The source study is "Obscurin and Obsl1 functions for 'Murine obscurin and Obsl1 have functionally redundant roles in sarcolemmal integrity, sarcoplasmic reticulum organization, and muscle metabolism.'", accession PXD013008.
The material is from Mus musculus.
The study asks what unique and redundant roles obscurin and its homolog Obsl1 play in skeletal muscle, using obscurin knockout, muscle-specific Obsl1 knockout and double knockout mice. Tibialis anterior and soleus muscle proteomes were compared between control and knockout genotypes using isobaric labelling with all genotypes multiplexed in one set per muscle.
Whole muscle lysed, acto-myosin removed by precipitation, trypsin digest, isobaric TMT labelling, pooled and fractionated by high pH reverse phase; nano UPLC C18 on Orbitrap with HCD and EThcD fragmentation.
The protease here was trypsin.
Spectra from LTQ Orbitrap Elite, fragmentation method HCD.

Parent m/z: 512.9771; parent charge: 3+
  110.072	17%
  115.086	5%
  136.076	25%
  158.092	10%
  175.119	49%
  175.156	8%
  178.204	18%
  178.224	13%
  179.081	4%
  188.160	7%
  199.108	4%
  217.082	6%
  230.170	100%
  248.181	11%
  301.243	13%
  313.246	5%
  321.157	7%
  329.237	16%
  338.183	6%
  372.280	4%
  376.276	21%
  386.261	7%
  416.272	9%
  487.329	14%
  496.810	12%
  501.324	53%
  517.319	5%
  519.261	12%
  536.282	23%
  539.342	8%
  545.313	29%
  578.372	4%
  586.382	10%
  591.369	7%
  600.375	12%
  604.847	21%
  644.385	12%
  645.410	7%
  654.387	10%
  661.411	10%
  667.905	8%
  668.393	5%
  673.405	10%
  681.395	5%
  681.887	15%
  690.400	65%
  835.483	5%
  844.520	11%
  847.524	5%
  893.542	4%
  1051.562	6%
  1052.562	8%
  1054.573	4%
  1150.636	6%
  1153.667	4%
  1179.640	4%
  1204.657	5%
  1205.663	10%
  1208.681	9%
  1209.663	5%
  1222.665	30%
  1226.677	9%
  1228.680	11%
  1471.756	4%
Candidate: [+229.1629]-VSEVK[+229.1629]PTYR
Confidence: confident, 99%
Mods: a TMT 6/10/11-plex tag on the N-terminus and a TMT 6/10/11-plex tag on K5 | Chemical formula: C64[13C]8H119N15[15N]2O19 | Calculated mass: 1535.9077 Da | Share of listed intensity explained: 53% | Bonds covered: 7 of 8 | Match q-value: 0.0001 | Protein match: Transcriptional activator protein Pur-alpha (Pura, P42669) | Location: 245-253 | Organism: Mus musculus
Assignments: {"y1": 175.12, "y2": 338.18, "y4": 536.28, "y5": 893.54, "y6²⁺": 496.81, "y8": 1208.68, "y8²⁺": 604.85, "b1": 329.24, "b2": 416.27, "b3": 545.31, "b4": 644.39, "b5²⁺": 501.32, "b7²⁺": 600.38, "y1-NH3": 158.09, "y2-NH3": 321.16, "y4-NH3": 519.26, "b7-H2O²⁺": 591.37, "a1": 301.24, "a3": 517.32, "int(EVK[+229.1629])": 586.38, "int(SEVK[+229.1629])": 673.41, "Imm-Y": 136.08, "cleaved tag": 230.17}